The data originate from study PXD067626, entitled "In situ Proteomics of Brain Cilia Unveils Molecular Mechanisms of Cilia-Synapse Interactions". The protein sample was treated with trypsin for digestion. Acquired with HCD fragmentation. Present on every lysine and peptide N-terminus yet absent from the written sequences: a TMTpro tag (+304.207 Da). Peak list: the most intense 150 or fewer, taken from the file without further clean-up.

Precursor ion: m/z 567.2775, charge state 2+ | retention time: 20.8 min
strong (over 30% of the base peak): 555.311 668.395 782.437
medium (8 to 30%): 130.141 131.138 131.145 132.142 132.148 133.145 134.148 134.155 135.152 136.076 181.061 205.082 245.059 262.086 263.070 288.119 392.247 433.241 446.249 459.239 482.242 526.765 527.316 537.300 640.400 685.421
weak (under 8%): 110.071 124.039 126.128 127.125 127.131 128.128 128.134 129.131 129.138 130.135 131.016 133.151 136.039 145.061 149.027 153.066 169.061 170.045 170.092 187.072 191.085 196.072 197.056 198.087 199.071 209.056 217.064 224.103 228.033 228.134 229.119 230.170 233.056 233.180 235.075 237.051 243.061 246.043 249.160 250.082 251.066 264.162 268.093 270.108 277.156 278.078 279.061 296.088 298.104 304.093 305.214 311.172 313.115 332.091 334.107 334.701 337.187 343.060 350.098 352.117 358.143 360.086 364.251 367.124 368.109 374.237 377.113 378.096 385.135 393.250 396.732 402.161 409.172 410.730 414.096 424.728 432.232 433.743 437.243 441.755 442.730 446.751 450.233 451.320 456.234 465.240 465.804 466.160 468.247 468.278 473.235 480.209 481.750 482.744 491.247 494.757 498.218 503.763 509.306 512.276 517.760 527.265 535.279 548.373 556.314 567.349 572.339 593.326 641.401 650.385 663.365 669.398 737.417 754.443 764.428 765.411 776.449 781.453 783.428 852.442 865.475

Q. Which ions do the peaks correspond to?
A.
* 555.311 = b_2+
* 668.395 = b_3+
* 782.437 = b_4+
* 392.247 = b_1+
* 135.152 = tag reporter
* 132.148 = tag reporter
* 132.142 = tag reporter
* 131.138 = tag reporter
* 640.400 = a_3+
* 131.145 = tag reporter
* 527.316 = a_2+
* 130.141 = tag reporter
* 263.070 = internal M(+15.99)D
* 133.145 = tag reporter
* 134.148 = tag reporter
* 537.300 = b_2-H2O+
* 134.155 = tag reporter
* 262.086 = internal NM(+15.99)
* 205.082 = y_2+
* 288.119 = y_3-CH4SO+
* 136.076 = imm. Y
* 754.443 = a_4+
* 352.117 = y_3+
* 669.398 = b_3+ 13C
* 556.314 = b_2+ 13C
* 133.151 = tag reporter
* 228.134 = internal LN
* 377.113 = internal NM(+15.99)D
* 128.134 = tag reporter
* 127.131 = tag reporter
* 129.131 = tag reporter
* 334.107 = y_3-H2O+
* 127.125 = tag reporter
* 535.279 = precursor-CH4SO++
* 129.138 = tag reporter
* 126.128 = tag reporter
* 130.135 = tag reporter
* 364.251 = a_1+
* 305.214 = tag ion
* 650.385 = b_3-H2O+
* 235.075 = internal M(+15.99)D-CO
* 187.072 = y_2-H2O+
* 128.128 = tag reporter
* 249.160 = internal YL-CO
* 764.428 = b_4-H2O+
* 466.160 = y_4+
* 641.401 = a_3+ 13C
* 402.161 = y_4-CH4SO+
* 865.475 = b_5-CH4SO+
* 277.156 = internal YL
* 393.250 = b_1+ 13C
* 765.411 = b_4-NH3+

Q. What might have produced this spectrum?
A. SYLNM(+15.99)DA - high, 98%